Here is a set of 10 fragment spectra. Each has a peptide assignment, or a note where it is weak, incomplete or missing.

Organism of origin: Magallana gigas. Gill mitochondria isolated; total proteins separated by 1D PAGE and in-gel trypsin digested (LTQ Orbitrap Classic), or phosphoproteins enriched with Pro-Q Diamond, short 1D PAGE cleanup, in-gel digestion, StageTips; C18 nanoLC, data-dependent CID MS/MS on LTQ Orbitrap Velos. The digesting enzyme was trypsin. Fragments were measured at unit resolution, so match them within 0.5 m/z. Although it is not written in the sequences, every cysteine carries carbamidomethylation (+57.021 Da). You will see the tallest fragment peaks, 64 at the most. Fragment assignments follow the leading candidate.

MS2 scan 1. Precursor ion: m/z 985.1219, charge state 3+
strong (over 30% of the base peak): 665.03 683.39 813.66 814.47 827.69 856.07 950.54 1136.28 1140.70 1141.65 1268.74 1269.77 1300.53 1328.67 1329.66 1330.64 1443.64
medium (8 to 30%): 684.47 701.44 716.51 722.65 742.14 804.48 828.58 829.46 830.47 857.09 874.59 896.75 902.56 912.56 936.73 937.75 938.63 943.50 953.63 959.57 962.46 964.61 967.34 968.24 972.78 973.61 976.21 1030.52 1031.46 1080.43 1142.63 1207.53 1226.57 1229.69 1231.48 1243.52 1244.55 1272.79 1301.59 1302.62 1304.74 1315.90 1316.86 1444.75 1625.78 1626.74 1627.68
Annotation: 665.03: y12(2+); 683.39: b6; 722.65: y13(2+); 804.48: b15-H2O(2+); 813.66: b15(2+); 827.69: y15(2+); 856.07: y16(2+); 902.56: y8; 937.75: y17(2+); 1031.46: y9; 1080.43: b10; 1136.28: y21(2+); 1226.57: b11-NH3; 1231.48: y11; 1243.52: b11; 1300.53: b12; 1301.59: b12 13C; 1315.90: y25(2+); 1328.67: y12; 1329.66: y12 13C; 1443.64: y13; 1444.75: y13 13C; 1625.78: b15; 1626.74: b15 13C
Hits:
- CYSSGKPN[+0.9840]GQYGPIDPSLETSYGFLSK (weak)
- CYSSGKPNGQ[+0.9840]YGPIDPSLETSYGFLSK (very weak)
The site of the modification is ambiguous.

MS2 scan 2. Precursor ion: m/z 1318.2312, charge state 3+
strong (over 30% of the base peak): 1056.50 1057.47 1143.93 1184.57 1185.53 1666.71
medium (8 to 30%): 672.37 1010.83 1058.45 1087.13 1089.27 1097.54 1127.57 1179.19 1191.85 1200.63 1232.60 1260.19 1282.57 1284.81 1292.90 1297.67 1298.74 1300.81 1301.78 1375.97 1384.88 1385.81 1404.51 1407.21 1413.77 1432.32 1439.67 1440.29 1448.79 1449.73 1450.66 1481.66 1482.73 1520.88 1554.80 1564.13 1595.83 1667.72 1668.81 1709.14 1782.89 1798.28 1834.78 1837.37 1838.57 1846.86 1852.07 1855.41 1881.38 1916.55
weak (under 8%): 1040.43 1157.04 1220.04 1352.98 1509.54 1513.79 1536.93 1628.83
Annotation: 672.37: y6; 1056.50: y10; 1057.47: y10 13C; 1127.57: y11; 1143.93: y23(2+); 1179.19: y24(2+); 1184.57: y12; 1185.53: y12 13C; 1297.67: y13; 1298.74: y13 13C; 1384.88: y14; 1385.81: y14 13C; 1413.77: b27(2+); 1440.29: b28-H2O(2+); 1481.66: b13; 1482.73: b13 13C; 1513.79: y15; 1520.88: y30(2+); 1564.13: y31(2+); 1628.83: y16; 1709.14: y34(2+); 1798.28: b35(2+); 1834.78: b17-NH3; 1855.41: b36(2+)
Hits:
- MFEESSDSPERGEN[+0.9840]APSSVGTEDESIGAPTADNEANPK (weak)
- MFEESSDSPER[+0.9840]GENAPSSVGTEDESIGAPTADNEANPK (very weak)
The site of the modification is ambiguous.

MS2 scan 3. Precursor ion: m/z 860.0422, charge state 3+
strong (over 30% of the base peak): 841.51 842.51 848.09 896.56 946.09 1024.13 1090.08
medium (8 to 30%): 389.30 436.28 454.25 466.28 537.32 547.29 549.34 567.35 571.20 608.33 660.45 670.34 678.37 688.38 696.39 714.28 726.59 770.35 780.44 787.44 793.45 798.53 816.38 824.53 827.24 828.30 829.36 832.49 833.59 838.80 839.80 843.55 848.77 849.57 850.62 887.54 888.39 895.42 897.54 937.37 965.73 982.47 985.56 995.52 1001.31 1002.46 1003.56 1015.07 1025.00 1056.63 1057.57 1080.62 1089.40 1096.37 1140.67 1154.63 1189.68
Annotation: 466.28: y3; 537.32: y4; 571.20: b6-H2O; 608.33: y5; 670.34: b7-H2O; 688.38: b7; 780.44: y7; 787.44: b8; 842.51: b16(2+); 895.42: y8; 896.56: y16(2+); 946.09: y17(2+); 982.47: y9; 995.52: y18(2+); 1024.13: y19(2+); 1096.37: y10; 1189.68: y22(2+)
Hits:
- EAAEMGVVN[+0.9840]HSVEQNSDGDAAYQR (strong)
- EAAEMGVVNHSVEQ[+0.9840]NSDGDAAYQR (very weak)
The site of the modification is ambiguous.
Error: +0.4 ppm
Share of listed intensity explained: 43%

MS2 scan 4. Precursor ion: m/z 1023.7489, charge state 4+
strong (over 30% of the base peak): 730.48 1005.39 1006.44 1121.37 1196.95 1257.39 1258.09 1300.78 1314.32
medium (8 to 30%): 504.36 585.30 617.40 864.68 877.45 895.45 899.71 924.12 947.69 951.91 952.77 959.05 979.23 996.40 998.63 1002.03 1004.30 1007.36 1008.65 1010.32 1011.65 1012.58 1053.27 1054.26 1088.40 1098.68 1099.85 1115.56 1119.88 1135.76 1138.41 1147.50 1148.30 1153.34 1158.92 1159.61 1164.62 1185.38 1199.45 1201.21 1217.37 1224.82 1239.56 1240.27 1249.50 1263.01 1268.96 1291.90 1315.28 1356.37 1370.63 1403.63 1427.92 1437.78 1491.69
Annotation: 504.36: y4; 617.40: y5; 730.48: y6; 959.05: b24(3+); 1088.40: b27(3+); 1121.37: b28(3+); 1196.95: b30(3+); 1300.78: y21(2+); 1356.37: b23(2+) or y22-H2O(2+); 1437.78: b24(2+); 1491.69: b13
Hits:
- VVQEIHDQIGENEPTYDEMNKLQYMEQVILESLR picked at isotope +1 (strong)
Share of listed intensity explained: 27%

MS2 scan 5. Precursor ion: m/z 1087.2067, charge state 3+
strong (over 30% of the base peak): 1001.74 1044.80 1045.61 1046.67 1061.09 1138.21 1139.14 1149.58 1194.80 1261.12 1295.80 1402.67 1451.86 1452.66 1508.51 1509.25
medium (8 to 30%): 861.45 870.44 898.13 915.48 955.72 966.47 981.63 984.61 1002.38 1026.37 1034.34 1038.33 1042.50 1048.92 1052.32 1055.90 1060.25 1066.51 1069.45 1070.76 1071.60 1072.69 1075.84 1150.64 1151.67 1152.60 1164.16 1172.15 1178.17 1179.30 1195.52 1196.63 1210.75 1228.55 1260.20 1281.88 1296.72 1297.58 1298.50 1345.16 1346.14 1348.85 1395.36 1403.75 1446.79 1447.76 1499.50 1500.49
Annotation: 915.48: y8; 955.72: b17(2+); 981.63: y18(2+); 1149.58: y10; 1150.64: y10 13C; 1395.36: b25(2+); 1446.79: y13; 1451.86: b26(2+); 1508.51: b27(2+)
Hits:
- NLNSHLEMQETPFLTGPSLAYADCVLLPK picked at isotope +1 (very weak)
- N[+0.9840]LNSHLEMQETPFLTGPSLAYADCVLLPK (very weak)
- NLN[+0.9840]SHLEMQETPFLTGPSLAYADCVLLPK (very weak)
- NLNSHLEMQ[+0.9840]ETPFLTGPSLAYADCVLLPK (very weak)

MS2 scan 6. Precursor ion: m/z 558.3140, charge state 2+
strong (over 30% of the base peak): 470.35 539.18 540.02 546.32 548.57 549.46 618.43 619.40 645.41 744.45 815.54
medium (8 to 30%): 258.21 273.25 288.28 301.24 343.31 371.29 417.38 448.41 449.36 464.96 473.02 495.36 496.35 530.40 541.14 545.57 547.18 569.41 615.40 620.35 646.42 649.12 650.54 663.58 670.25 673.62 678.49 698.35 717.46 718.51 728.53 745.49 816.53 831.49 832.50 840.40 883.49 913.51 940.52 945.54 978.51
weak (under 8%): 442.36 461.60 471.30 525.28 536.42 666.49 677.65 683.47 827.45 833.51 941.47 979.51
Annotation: 258.21: b3; 288.28: y2; 343.31: a4; 371.29: b4; 417.38: y3; 442.36: a5; 470.35: b5; 471.30: b5 13C; 546.32: y4; 547.18: y4 13C; 548.57: parent-H2O(2+); 569.41: b6; 645.41: y5; 646.42: y5 13C; 698.35: b7; 744.45: y6; 745.49: y6 13C; 827.45: b8; 940.52: b9; 941.47: b9 13C
Hits:
- AADIVVEEIR picked at isotope +1 (strong)
Share of listed intensity explained: 32%

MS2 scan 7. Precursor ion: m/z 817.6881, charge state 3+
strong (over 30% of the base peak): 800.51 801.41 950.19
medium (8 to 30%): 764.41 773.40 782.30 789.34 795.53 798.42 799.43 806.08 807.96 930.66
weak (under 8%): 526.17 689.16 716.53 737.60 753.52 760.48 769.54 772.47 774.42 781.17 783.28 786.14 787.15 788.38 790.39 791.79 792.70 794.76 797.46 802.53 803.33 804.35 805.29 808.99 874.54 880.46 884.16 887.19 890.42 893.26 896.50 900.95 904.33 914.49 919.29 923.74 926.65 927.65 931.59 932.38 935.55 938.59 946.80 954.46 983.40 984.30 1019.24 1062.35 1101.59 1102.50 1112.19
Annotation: 890.42: y8; 914.49: b8; 1102.50: b10
Hits:
- LDENKGEQSTGDN[+0.9840]GDSNGDQEIK (very weak)
- LDENKGEQSTGDNGDSNGDQEIK picked at isotope +1 (very weak)

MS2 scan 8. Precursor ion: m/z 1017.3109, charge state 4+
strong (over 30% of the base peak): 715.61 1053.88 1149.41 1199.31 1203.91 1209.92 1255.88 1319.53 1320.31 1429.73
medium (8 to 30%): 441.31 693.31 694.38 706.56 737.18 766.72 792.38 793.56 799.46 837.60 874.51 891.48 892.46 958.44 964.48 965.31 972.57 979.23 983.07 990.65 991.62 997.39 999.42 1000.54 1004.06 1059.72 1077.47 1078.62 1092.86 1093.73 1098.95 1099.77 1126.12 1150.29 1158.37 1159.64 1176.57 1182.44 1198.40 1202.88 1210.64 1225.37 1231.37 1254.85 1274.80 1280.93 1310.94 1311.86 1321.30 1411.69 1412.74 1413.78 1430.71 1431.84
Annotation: 441.31: b4; 693.31: y6; 694.38: y6 13C; 715.61: y14(2+); 792.38: y7; 891.48: y8; 892.46: y8 13C; 972.57: y9-H2O; 990.65: y9; 1077.47: y10; 1078.62: y10 13C; 1126.12: y22(2+); 1149.41: b22(2+); 1159.64: y11-NH3; 1176.57: y11; 1210.64: b12-NH3; 1319.53: b25(2+); 1412.74: y14-NH3; 1413.78: y14-NH3 13C; 1429.73: y14; 1430.71: y14 13C
Hits:
- QVNVPTIN[+0.9840]GVFGILPQHVPTLAVLQPGVVSVVVNDSETK (weak)

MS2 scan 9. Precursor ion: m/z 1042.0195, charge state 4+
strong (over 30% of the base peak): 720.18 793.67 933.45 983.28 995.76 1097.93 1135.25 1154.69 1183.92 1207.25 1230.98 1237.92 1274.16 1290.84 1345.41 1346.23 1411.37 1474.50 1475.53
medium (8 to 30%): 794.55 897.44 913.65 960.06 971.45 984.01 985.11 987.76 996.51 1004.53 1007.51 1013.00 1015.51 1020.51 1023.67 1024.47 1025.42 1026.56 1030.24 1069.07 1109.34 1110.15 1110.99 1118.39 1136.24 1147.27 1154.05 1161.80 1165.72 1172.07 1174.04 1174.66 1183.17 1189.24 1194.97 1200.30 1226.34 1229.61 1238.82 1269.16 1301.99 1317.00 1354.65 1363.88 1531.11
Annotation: nothing assigned
Hits: not identified

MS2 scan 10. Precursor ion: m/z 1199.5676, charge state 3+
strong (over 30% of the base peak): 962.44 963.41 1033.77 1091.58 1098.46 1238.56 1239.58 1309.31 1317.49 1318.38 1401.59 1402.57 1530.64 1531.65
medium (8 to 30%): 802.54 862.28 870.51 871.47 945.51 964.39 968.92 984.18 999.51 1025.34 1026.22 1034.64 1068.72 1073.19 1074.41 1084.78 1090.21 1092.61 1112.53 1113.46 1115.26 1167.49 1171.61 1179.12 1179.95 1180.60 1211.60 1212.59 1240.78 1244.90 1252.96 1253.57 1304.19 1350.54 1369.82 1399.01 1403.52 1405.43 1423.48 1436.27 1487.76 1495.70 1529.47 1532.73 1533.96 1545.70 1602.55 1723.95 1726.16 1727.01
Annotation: 962.44: y8; 963.41: y8 13C; 984.18: b19(2+); 999.51: b10 or y25(3+); 1033.77: b20(2+); 1091.58: y9; 1092.61: y9 13C; 1098.46: b21(2+); 1112.53: b11; 1113.46: b11 13C; 1211.60: b12; 1212.59: b12 13C; 1238.56: y10; 1252.96: b23(2+); 1317.49: b24(2+); 1401.59: y11; 1402.57: y11 13C; 1495.70: b15; 1530.64: y12; 1531.65: y12 13C; 1723.95: b17
Hits:
- GGVNDASHFNIVGNLDIQDVEYFEPLEDDFVK picked at isotope +1 (weak)
- GGVNDASHFNIVGNLDIQ[+0.9840]DVEYFEPLEDDFVK (very weak)